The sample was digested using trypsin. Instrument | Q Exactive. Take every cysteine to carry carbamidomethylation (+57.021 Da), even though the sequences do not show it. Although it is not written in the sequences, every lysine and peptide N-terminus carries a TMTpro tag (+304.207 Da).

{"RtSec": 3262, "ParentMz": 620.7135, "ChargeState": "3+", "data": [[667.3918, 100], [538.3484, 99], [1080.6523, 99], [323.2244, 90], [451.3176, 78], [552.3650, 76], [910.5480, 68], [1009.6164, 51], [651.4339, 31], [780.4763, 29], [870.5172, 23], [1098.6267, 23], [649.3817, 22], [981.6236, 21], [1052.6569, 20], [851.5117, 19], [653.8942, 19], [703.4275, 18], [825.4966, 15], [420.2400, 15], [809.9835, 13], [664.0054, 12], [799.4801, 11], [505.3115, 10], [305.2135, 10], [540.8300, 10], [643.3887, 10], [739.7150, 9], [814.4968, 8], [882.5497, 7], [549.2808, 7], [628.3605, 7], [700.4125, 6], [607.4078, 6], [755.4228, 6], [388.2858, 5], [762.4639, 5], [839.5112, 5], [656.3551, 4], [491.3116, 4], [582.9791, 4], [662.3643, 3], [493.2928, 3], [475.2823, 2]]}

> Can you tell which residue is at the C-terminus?
That is lysine (K).

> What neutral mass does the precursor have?
1859.119 Da, the result of (m/z minus 1.00728) times 3.

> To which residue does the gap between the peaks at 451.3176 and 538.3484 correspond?
Here the gap is 87.0308, a match for serine (S) with its residue mass of 87.0320.

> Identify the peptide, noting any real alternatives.
DIKDLESK - near certain

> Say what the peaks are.
305.2135 whole tag, 420.2400 b1, 451.3176 y1, 538.3484 y2, 540.8300 b4 2+, 649.3817 y3-H2O, 667.3918 y3, 762.4639 y4-H2O, 780.4763 y4, 1052.6569 a4, 1080.6523 b4

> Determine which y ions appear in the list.
y1, y2, y3 and y4.

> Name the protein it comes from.
Phosphatidylinositol-3,5-bisphosphate 3-phosphatase MTMR6 (MTMR6, Q9Y217), residues 529 to 536.